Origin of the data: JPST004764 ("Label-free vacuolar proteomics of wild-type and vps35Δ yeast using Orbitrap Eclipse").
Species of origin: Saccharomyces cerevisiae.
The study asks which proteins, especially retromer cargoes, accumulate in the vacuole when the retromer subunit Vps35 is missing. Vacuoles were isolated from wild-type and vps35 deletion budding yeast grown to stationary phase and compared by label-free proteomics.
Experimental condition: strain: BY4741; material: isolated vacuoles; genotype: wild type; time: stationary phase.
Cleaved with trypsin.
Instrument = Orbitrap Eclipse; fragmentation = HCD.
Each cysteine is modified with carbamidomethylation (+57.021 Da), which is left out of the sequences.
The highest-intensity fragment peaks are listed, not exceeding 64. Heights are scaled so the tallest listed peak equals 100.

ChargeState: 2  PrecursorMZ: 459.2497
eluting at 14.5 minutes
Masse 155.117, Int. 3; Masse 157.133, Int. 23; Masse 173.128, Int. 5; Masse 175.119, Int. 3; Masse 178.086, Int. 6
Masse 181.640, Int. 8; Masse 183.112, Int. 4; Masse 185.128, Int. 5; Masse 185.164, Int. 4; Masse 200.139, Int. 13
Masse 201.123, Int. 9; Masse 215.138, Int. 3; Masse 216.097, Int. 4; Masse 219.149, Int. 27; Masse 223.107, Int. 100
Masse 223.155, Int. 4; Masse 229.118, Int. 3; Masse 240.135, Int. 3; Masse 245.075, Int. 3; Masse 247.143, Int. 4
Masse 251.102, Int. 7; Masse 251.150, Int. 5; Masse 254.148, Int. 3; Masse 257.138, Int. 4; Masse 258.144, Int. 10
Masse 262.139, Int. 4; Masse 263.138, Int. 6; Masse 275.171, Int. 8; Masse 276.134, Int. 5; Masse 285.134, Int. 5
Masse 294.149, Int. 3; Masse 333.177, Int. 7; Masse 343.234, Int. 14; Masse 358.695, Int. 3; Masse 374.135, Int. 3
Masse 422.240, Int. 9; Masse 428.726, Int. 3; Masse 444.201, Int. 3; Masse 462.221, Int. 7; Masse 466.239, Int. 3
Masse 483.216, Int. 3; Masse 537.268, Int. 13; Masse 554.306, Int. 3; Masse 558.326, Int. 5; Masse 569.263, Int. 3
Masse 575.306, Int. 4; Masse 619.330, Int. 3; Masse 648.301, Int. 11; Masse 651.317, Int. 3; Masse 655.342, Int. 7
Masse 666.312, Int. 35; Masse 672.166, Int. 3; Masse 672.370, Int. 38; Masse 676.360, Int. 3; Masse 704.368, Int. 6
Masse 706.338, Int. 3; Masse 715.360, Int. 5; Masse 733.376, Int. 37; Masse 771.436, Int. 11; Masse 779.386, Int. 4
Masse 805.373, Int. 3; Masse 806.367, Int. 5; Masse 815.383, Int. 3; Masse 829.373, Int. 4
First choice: AIGTIEADK
Certainty: confident
Close rivals: -
Modified residues: none
Molecular formula: C39H68N10O15
Cleavages seen: 6 of 8
Termini: one end was not made by the enzyme
Residues whose order the peaks leave open: A1-I2, D8-K9
Fragment assignments:
* 157.133 = a(2)
* 185.128 = b(2)
* 262.139 = y(2)
* 333.177 = y(3)
* 462.221 = y(4)
* 575.306 = y(5)
* 676.360 = y(6)
* 715.360 = y(7)-H2O
* 733.376 = y(7)